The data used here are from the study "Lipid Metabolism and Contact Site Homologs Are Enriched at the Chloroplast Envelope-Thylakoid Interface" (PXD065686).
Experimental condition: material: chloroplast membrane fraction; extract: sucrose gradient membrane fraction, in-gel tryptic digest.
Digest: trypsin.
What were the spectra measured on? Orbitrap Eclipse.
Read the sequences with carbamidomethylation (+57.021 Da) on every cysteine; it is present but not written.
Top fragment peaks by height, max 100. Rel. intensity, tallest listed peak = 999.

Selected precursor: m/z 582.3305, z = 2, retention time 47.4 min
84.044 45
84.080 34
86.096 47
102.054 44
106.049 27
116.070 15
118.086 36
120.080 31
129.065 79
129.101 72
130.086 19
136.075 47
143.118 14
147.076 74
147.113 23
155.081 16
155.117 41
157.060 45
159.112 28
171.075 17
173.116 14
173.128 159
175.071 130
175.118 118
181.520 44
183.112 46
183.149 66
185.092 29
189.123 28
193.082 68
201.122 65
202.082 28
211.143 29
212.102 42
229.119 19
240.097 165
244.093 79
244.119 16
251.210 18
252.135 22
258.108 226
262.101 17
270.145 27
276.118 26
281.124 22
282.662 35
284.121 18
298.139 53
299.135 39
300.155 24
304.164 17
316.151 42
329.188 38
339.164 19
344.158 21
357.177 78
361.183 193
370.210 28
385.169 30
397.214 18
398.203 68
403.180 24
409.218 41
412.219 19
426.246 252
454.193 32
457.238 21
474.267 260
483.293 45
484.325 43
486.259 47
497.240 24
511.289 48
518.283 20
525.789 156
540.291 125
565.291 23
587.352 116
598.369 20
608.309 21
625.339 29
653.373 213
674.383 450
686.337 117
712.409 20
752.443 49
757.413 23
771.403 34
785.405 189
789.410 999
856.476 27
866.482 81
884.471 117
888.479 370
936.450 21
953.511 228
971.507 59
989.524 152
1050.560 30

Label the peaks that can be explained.
426.246 → y4
953.511 → y9
653.373 → y6
525.789 → y10^2
989.524 → b10
540.291 → y5
175.118 → y1
866.482 → y8
398.203 → internal PSNV
183.149 → a2
752.443 → y7
511.289 → b5
86.096 → imm. L/I
483.293 → a5
409.218 → y4-17
299.135 → internal PSN
329.188 → y3
1050.560 → y10
211.143 → b2
252.135 → internal PPG
281.124 → internal PSN-18
412.219 → b4

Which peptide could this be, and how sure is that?
LPSNVLNPPGR
Match probability: 99%
Other contenders: -